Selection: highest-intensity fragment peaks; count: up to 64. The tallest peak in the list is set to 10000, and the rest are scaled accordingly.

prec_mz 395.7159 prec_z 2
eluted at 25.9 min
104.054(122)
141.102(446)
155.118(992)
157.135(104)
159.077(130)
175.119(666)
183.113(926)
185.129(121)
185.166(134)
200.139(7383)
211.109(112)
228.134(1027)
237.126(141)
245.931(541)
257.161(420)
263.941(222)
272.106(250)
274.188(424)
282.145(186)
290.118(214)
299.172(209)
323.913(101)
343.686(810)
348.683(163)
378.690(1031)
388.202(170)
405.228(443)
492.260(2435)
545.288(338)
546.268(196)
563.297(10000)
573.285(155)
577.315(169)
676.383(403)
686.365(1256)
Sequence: NIASMVR - almost certain, 99%
PTMs: none | Calculated mass: 789.4167 Da | Mass error: +0.7 ppm | Precursor neutral mass: 789.417 Da | Residues the ladder does not order: none
Annotation: y1 at 175.119; y2 at 274.188; y3 at 405.228; y4 at 492.260; y5 at 563.297; y6 at 676.383; b2 at 228.134; b3 at 299.172; y2-NH3 at 257.161; y3-NH3 at 388.202; y5-H2O at 545.288; y5-NH3 at 546.268; b2-NH3 at 211.109; b3-NH3 at 282.145; a2 at 200.139; int(IA-CO) at 157.135; int(AS) at 159.077; int(IA) at 185.129; int(ASM-H2O) at 272.106; int(ASM) at 290.118; Imm-M at 104.054

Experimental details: The sample was taken from Mus musculus. Experimental condition: material: visceral (epididymal) adipose tissue explant secretome; treatment: exercise training; health: obese; medium: EX-CELL 325 PF CHO serum-free medium. Peptides were generated by digestion with trypsin.